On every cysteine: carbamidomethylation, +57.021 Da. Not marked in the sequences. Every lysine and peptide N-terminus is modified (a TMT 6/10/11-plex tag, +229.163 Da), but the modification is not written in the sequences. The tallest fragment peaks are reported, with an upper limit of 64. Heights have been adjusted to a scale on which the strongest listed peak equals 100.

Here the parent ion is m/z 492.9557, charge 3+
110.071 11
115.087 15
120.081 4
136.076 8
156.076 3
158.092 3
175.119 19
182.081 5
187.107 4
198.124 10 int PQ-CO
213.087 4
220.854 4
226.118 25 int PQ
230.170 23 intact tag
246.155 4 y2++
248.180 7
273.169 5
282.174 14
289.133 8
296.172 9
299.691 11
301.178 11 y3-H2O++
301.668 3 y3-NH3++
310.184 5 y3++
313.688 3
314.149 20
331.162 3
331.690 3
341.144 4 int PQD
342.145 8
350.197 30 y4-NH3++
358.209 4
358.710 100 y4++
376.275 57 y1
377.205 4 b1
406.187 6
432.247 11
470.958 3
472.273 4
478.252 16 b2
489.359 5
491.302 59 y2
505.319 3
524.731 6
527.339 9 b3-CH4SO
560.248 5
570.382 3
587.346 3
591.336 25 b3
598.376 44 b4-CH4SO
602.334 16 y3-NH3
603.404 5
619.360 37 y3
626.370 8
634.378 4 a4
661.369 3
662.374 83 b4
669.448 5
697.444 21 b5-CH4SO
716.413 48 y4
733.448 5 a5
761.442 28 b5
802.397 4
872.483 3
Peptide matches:
1) M[+15.9949]TLAVPQDK, probability 0.99
Chemical formula: C59[13C]8H115N13[15N]2O19S
Monoisotopic mass: 1475.8423 Da
Share of listed intensity explained: 73%
Bonds covered: 8 of 8
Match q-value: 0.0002
Source protein: Phosphoribosylformylglycinamidine synthase subunit PurL (purL, A0ABX6NF98)
Taxon: Oceanidesulfovibrio marinus
Residues whose order the peaks leave open: none

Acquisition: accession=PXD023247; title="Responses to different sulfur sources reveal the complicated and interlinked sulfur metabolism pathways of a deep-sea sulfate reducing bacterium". In terms of species, the sample is from Oceanidesulfovibrio marinus. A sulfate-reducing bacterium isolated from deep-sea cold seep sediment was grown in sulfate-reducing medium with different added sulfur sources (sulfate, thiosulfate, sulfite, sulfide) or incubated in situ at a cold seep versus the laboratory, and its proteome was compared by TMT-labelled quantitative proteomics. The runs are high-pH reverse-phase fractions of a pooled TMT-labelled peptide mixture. Conditions of this sample: run type: fraction series; strain: CS1; material: cells. Proteins were subjected to digestion with trypsin. Mass spectrometer: Q Exactive Plus. Fragmentation method: HCD.